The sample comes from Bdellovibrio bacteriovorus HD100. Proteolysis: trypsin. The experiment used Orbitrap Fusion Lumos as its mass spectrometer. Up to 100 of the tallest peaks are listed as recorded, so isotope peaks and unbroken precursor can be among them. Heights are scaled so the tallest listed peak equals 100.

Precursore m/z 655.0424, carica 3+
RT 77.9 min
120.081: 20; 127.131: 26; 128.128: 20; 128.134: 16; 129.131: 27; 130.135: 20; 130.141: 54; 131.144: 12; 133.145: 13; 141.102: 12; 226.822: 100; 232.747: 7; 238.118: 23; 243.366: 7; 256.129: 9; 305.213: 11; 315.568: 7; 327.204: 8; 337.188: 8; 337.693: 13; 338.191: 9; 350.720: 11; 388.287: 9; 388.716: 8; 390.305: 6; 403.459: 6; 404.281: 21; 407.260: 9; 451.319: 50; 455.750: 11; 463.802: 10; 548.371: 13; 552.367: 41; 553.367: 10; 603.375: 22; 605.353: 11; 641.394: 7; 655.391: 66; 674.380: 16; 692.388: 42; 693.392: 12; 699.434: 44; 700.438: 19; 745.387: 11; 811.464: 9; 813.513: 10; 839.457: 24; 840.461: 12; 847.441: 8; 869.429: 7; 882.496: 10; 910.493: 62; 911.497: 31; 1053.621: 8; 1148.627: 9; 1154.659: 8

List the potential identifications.
(tmtpro)-VSNSFAPASVFTK(tmtpro)
Confidence: 99%

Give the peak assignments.
120.081	Imm-F
127.131	reporter
128.128	reporter
128.134	reporter
129.131	reporter
130.135	reporter
130.141	reporter
131.144	reporter
133.145	reporter
238.118	int(PAS-H2O)
256.129	int(PAS)
305.213	intact tag
404.281	b1
451.319	y1
552.367	y2
553.367	y2 13C
605.353	b3
674.380	b4-H2O
692.388	b4
693.392	b4 13C
699.434	y3
700.438	y3 13C
811.464	a5
839.457	b5
840.461	b5 13C
882.496	a6
910.493	b6
911.497	b6 13C
1053.621	y7

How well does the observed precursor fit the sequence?
The error is -0.9 ppm, given a calculated m/z of 655.0430.